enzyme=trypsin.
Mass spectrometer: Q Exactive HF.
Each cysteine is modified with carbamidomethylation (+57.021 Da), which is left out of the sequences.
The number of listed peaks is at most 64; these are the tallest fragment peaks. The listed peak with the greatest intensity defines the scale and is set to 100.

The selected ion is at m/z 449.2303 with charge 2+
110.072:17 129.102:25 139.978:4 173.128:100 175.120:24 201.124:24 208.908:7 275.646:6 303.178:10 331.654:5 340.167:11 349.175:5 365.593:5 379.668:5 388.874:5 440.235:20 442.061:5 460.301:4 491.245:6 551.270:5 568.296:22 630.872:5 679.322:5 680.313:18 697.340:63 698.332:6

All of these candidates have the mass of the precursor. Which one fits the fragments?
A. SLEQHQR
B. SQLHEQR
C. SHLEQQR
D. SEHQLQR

Selected: A, SLEQHQR. How many b and y ions match? 7 for A, 2 for B, 2 for C and 2 for D.

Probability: 0.99
Assignments:
y1 175.120
y2 303.178
y3 440.235
y4 568.296
y5 697.340
y5^2 349.175
b2 201.124
y4-17 551.270
y5-18 679.322
y5-17 680.313
y5-18^2 340.167
a2 173.128
imm H 110.072